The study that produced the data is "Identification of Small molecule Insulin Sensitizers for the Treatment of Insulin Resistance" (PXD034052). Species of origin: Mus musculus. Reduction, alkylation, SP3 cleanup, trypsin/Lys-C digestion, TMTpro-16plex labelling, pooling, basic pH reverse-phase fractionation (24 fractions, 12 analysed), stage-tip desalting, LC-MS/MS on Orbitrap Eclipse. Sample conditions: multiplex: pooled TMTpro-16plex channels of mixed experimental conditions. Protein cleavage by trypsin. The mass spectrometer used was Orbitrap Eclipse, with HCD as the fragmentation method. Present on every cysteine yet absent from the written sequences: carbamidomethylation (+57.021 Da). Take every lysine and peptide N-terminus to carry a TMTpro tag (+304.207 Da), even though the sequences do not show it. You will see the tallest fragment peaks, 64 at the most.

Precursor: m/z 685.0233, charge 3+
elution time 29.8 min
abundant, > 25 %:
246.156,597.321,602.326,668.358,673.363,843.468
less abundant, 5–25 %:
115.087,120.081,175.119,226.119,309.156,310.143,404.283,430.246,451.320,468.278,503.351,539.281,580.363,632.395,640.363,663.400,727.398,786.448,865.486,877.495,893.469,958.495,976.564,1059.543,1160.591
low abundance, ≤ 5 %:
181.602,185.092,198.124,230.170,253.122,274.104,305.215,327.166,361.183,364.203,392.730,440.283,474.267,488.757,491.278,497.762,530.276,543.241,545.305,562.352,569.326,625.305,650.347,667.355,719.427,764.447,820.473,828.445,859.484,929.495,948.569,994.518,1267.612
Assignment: YEAPQTTDGLAGALDAR, 99%
Calculated monoisotopic mass: 2052.0448 Da
Precursor mass error: +1.6 ppm
Backbone bonds with an ion: 15 of 16
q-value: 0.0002
Order taken from the database: P4-Q5
Assigned peaks:
- y1, 175.12
- y2, 246.16
- y3, 361.18
- y4, 474.27
- y5, 545.31
- y6, 602.33
- y7, 673.36
- y8, 786.45
- y9, 843.47
- y10, 958.50
- y11, 1059.54
- y11++, 530.28
- y12, 1160.59
- b1, 468.28
- b2, 597.32
- b3, 668.36
- b5, 893.47
- b6, 994.52
- b9, 1267.61
- b3-H2O, 650.35
- a1, 440.28
- a2, 569.33
- a3, 640.36
- int. PQ-CO, 198.12
- int. PQ, 226.12
- int. TDG, 274.10
- int. PQT-H2O, 309.16
- int. PQT, 327.17
- int. PQTTD, 543.24
- intact tag, 305.22